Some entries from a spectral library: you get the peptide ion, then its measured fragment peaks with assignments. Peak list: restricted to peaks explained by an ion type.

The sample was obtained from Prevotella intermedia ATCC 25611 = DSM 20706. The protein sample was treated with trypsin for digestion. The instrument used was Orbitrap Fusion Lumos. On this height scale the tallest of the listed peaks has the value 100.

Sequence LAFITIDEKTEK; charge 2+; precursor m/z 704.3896
120.080, 82 "immonium F"; 129.102, 15 "y1-H2O"; 147.112, 9 "y1"; 157.133, 26 "a2";
185.128, 60 "b2"; 187.143, 7 "IT-CO internal"; 191.118, 7 "AF-CO internal"; 215.139, 8 "IT internal";
219.112, 10 "AF internal"; 233.164, 41 "FI-CO internal"; 258.145, 7 "y2-H2O"; 261.159, 18 "FI internal";
276.155, 6 "y2"; 330.165, 5 "TID internal"; 332.196, 67 "b3"; 344.197, 6 "FIT-H2O internal";
359.193, 6 "y3-H2O"; 362.207, 4 "FIT internal"; 373.171, 4 "DEK internal"; 377.202, 12 "y3";
417.286, 11 "a4"; 433.245, 5 "AFIT internal"; 445.279, 6 "b4"; 459.208, 3 "TIDE internal";
474.219, 6 "DEKT internal"; 482.253, 11 "y8^2"; 505.297, 18 "y4"; 528.317, 7 "b5-H2O";
538.796, 7 "y9^2"; 539.296, 9 "y9^2 13C"; 546.328, 4 "b5"; 612.332, 7 "y10^2";
612.831, 9 "y10^2 13C"; 616.331, 5 "y5-H2O"; 634.340, 23 "y5"; 749.366, 37 "y6";
862.450, 32 "y7"; 945.486, 9 "y8-H2O"; 963.497, 100 "y8"; 1058.574, 5 "y9-H2O";
1076.579, 30 "y9"; 1223.648, 17 "y10"
Match confidence: 99%

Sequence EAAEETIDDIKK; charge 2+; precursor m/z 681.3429
102.055, 22 "a1"; 129.102, 65 "y1-H2O"; 130.086, 12 "y1-NH3"; 147.113, 26 "y1";
173.092, 52 "a2"; 183.076, 16 "b2-H2O"; 201.087, 100 "b2"; 242.186, 8 "IK internal";
254.113, 20 "b3-H2O"; 259.092, 13 "EE internal"; 272.124, 24 "b3"; 275.208, 33 "y2";
330.129, 11 "AEE internal"; 344.145, 10 "IDD internal"; 383.156, 20 "b4-H2O"; 388.292, 22 "y3";
445.193, 12 "TIDD internal"; 503.319, 24 "y4"; 536.780, 20 "y9-H2O^2"; 581.303, 16 "y10^2";
613.246, 8 "b6-H2O"; 616.823, 11 "y11^2"; 618.346, 38 "y5"; 672.336, 24 "parent-H2O^2";
731.430, 37 "y6"; 832.477, 78 "y7"; 943.508, 21 "y8-H2O"; 961.520, 68 "y8";
1072.551, 13 "y9-H2O"; 1090.562, 36 "y9"; 1161.598, 39 "y10"
Match confidence: 99%

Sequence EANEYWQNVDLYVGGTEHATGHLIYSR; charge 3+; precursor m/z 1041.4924
110.071, 38 "immonium H"; 136.076, 100 "immonium Y"; 159.091, 22 "immonium W"; 175.119, 61 "y1";
201.087, 26 "b2"; 288.120, 25 "GTE internal"; 426.162, 25 "b4-H2O"; 444.172, 24 "b4";
528.255, 28 "WQNV internal"; 799.407, 43 "y15^2"; 845.463, 24 "y7"; 937.484, 40 "y17^2";
946.508, 40 "y8"; 1017.548, 40 "y9"; 1101.553, 42 "y20^2"; 1154.613, 39 "y10";
1258.618, 33 "y22^2"; 1367.653, 25 "y12-NH3"; 1498.742, 94 "y14"; 1597.796, 36 "y15";
1760.885, 47 "y16"
Match confidence: 99%